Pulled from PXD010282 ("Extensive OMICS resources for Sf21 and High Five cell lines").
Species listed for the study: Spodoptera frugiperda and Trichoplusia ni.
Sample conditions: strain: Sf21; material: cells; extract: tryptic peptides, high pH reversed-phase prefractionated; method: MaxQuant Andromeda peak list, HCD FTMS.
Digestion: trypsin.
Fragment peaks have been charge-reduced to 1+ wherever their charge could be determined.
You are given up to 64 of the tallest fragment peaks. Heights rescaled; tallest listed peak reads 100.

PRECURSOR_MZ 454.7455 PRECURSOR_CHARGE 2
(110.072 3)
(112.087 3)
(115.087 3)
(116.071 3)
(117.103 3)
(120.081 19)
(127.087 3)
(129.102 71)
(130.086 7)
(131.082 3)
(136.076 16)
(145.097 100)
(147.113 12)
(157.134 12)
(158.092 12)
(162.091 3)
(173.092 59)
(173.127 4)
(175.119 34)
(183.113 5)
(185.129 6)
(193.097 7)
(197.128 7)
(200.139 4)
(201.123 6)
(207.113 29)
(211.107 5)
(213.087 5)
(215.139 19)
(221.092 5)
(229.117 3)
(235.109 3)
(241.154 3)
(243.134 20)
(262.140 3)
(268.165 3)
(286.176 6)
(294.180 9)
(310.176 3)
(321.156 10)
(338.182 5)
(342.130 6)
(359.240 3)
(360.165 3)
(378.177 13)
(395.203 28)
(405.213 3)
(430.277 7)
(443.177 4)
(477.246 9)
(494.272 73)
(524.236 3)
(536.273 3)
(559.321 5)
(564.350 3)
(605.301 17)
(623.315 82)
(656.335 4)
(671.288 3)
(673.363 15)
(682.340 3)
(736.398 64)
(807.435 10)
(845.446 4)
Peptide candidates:
1. TAIEVGYR [confident]
Mods: none
Error: +0.1 ppm
Matched intensity: 70%
Bonds covered: 7 of 7
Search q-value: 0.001
Taxon: Spodoptera frugiperda
Neutral mass: 907.476 Da
Order taken from the database: none
Peak assignments: y1 175.119; y2 338.182; y3 395.203; y4 494.272; y5 623.315; y6 736.398; y7 807.435; b2 173.092; b3 286.176; y1-NH3 158.092; y2-NH3 321.156; y3-NH3 378.177; y4-NH3 477.246; y5-H2O 605.301; b3-H2O 268.165; a2 145.097; int. AI-CO 157.134; int. AI 185.129; int. GY-CO 193.097; int. EV-CO 201.123; int. EV-H2O 211.107; int. IE-CO 215.139; int. GY 221.092; int. EV 229.117; int. IE 243.134; imm. R-NH3 112.087; imm. Y 136.076